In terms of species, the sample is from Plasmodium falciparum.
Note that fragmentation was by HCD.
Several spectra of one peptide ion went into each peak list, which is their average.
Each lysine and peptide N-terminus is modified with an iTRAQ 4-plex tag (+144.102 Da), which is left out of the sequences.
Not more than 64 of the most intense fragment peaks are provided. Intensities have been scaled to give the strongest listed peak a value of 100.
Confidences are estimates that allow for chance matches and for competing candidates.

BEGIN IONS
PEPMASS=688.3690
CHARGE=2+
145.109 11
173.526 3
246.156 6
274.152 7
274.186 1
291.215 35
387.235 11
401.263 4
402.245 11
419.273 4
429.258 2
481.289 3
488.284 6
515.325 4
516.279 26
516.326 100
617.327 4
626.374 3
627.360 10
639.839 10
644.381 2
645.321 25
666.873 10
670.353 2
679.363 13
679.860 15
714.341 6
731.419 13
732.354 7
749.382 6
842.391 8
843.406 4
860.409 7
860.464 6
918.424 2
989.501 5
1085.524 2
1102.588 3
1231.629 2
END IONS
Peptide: ELEESQPQK
Match confidence: firm
Modifications: only the fixed ones
Molecular formula: C53[13C]6H98N14[15N]2O21
Backbone bonds with an ion: 8 of 8
Order not fixed by the main ion series: none
Marked peaks: y3+ = 516.326 | y1+ = 291.215 | b3+ = 516.279 | b4+ = 645.321 | prec-NH3++ = 679.860 | y5+ = 731.419 | prec-H2O++ = 679.363 | y2-NH3+ = 402.245 | b2+ = 387.235 | whole tag = 145.109 | y4-NH3+ = 627.360 | b6+ = 860.409 | b1+ = 274.152 | b5+ = 732.354 | b5-H2O+ = 714.341 | y6+ = 860.464 | a3+ = 488.284 | a1+ = 246.156 | y7+ = 989.501 | a4+ = 617.327 | y2-H2O+ = 401.263 | y2+ = 419.273 | y4-H2O+ = 626.374 | y8+ = 1102.588 | y4+ = 644.381 | b8+ = 1085.524 | y1-NH3+ = 274.186